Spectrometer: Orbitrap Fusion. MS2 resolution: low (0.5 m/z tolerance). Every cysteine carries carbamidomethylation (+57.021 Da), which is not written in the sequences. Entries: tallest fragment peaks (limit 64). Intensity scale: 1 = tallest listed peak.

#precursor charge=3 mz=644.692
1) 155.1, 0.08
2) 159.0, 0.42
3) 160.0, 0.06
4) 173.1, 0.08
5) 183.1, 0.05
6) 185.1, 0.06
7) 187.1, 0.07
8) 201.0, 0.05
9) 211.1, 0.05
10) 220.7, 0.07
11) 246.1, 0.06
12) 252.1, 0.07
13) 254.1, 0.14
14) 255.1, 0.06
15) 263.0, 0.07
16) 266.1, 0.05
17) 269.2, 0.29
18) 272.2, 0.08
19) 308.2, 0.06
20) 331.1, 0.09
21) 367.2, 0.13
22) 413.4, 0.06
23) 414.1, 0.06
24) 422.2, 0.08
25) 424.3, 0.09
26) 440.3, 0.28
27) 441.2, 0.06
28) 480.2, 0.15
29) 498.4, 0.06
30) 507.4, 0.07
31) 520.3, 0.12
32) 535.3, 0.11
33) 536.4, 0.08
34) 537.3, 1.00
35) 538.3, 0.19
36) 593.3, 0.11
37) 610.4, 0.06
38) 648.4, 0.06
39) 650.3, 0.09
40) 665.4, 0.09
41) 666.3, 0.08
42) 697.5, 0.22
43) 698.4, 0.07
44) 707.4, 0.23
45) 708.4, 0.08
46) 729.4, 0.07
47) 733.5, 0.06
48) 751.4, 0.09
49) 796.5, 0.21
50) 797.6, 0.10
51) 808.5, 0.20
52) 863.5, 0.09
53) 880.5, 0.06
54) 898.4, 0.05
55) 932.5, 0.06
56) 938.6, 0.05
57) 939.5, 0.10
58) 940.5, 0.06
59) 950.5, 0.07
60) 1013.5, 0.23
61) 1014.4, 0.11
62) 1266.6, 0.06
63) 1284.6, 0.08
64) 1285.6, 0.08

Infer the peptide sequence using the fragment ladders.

The uncharged mass of the precursor at m/z 644.692 (3+) is 1931.054 Da.

y ladder as read from the C-terminus, with water plus a proton (19.018) as the base:
y 155.1: +136.1 = an unread stretch
y 254.1: +99.0 = V
y 367.2: +113.1 = L/I
y 424.3: +57.1 = G
y 610.4: +186.1 = W
y 697.5: +87.1 = S
y 796.5: +99.0 = V
y 1284.6: +488.1 = an unread stretch
Beyond the last y ion, up to the whole peptide (MH+): 647.5 = an unread stretch

b ladder, starting at 1.007 for a proton, read from the N-terminus:
b 308.2: +307.2 = a gap, perhaps C(+57.02) + F, or C(+57.02) + M(+15.99)
b 422.2: +114.0 = N
b 648.4: +226.2 = a gap, perhaps E + P, or L/I + L/I
b 863.5: +215.1 = a gap, perhaps K/Q + S, or N + T
b 950.5: +87.0 = S

Across the two ladders, b 950.5 to the complement of y 796.5: 186.1 = W

Partial sequence: (307.2 Da)N(226.2 Da)(215.1 Da)SWVSWGLV(136.1 Da). Each L may be isoleucine.

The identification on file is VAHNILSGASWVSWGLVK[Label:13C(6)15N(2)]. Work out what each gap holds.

Gap 307.2 -> VAH (307.164)
Gap 226.2 -> IL (226.168)
Gap 215.1 -> SGA (215.091)
Gap 136.1 -> K[Label:13C(6)15N(2)] (136.109)
Total: 1931.051 Da calculated, 1931.054 Da from the precursor.

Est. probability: 0.99
Annotation:
- y(1), 155.1
- y(2), 254.1
- y(3), 367.2
- y(4), 424.3
- y(5), 610.4
- y(6), 697.5
- y(7), 796.5
- y(12), 1284.6
- b(3), 308.2
- b(4), 422.2
- b(6), 648.4
- b(9), 863.5
- b(10), 950.5
- y(5)-NH3, 593.3
- b(10)-H2O, 932.5
- b(17)-H2O(2+), 880.5
- a(7), 707.4
- b(5) or y(9)(2+), 535.3
- W immonium, 159.0
- y(6) M+1, 698.4
- y(7) M+1, 797.6
- y(12) M+1, 1285.6